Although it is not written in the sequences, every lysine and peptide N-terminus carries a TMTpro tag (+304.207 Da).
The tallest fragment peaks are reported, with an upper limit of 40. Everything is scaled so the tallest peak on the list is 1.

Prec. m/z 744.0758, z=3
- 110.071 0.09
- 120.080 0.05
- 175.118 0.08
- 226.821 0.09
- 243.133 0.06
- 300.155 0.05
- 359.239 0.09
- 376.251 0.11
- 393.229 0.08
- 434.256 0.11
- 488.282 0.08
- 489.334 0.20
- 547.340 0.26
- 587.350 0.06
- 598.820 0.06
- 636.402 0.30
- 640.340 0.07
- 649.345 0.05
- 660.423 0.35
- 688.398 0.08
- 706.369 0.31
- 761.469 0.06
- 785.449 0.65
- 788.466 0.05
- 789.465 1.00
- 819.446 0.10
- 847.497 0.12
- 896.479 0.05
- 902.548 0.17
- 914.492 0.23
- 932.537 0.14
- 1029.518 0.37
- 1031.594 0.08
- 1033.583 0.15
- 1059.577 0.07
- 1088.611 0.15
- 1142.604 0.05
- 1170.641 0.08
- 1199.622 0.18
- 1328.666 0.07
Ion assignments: y1 = 175.118 | LE internal = 243.133 | IEG internal = 300.155 | y3 = 359.239 | y7 2+ = 393.229 | b1 = 434.256 | y4 = 488.282 | b2 = 547.340 | y5 = 587.350 | b3 = 660.423 | y6 = 688.398 | a4 = 761.469 | y7 = 785.449 | b4 = 789.465 | y8-H2O = 896.479 | b5 = 902.548 | y8 = 914.492 | y9 = 1029.518 | b6 = 1031.594 | b7 = 1088.611 | y10 = 1142.604 | y11 = 1199.622 | y12 = 1328.666
Best match: ELLEIEGLDEPTVEALR
Confidence: 99%
Mods: only the fixed ones
Formula: C92[13C]7H165N21[15N]2O34
Mass error: -0.4 ppm
Bond coverage: 15 of 16
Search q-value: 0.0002
Measured neutral mass: 2229.206 Da

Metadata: Proteolysis was carried out with trypsin. Which instrument? Orbitrap Fusion Lumos.